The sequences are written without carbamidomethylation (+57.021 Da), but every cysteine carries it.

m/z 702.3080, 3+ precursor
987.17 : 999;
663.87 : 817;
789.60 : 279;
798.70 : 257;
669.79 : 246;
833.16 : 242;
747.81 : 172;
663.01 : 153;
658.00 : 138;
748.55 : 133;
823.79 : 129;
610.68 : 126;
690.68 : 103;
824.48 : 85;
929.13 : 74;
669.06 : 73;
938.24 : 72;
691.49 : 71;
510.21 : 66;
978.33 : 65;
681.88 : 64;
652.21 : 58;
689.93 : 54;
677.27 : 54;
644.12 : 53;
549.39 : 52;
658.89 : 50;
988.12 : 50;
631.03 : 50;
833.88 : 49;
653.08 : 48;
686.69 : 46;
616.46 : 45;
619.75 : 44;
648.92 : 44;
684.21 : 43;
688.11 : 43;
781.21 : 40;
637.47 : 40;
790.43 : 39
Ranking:
  HQPLHSLS[+79.9663]SQEGLTS[+79.9663]PIN - 0.40
  HQPLHSLSS[+79.9663]QEGLTS[+79.9663]PIN - 0.35
  HQPLHS[+79.9663]LSSQEGLTS[+79.9663]PIN - 0.10
Peak assignments under the best match:
987.17 : 999 "b17++";
663.87 : 817 "unknown";
789.60 : 279 "b14-H2O++";
798.70 : 257 "b14++";
669.79 : 246 "p-H3PO4+++";
833.16 : 242 "b15-H3PO4++";
747.81 : 172 "b13++";
663.01 : 153 "b11++";
658.00 : 138 "unknown";
748.55 : 133 "unknown";
823.79 : 129 "unknown";
610.68 : 126 "unknown";
690.68 : 103 "unknown";
824.48 : 85 "unknown";
929.13 : 74 "unknown";
669.06 : 73 "unknown";
938.24 : 72 "b17-H3PO4++";
691.49 : 71 "unknown";
510.21 : 66 "y4";
978.33 : 65 "unknown";
681.88 : 64 "unknown";
652.21 : 58 "unknown";
689.93 : 54 "unknown";
677.27 : 54 "unknown";
644.12 : 53 "unknown";
549.39 : 52 "b10-H3PO4++";
658.89 : 50 "unknown";
988.12 : 50 "unknown";
631.03 : 50 "unknown";
833.88 : 49 "unknown";
653.08 : 48 "unknown";
686.69 : 46 "unknown";
616.46 : 45 "unknown";
619.75 : 44 "unknown";
648.92 : 44 "unknown";
684.21 : 43 "unknown";
688.11 : 43 "unknown";
781.21 : 40 "y7";
637.47 : 40 "unknown";
790.43 : 39 "unknown"

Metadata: Derived from Arabidopsis thaliana. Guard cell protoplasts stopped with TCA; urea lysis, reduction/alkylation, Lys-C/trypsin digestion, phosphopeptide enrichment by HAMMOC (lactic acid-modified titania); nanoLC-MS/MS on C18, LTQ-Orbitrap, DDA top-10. The sample: material: guard cell protoplasts; extract: phosphopeptides (HAMMOC enrichment). Digestion enzyme: trypsin. Spectra were acquired on LTQ Orbitrap. Fragment masses are of low resolution, good to about 0.5 m/z.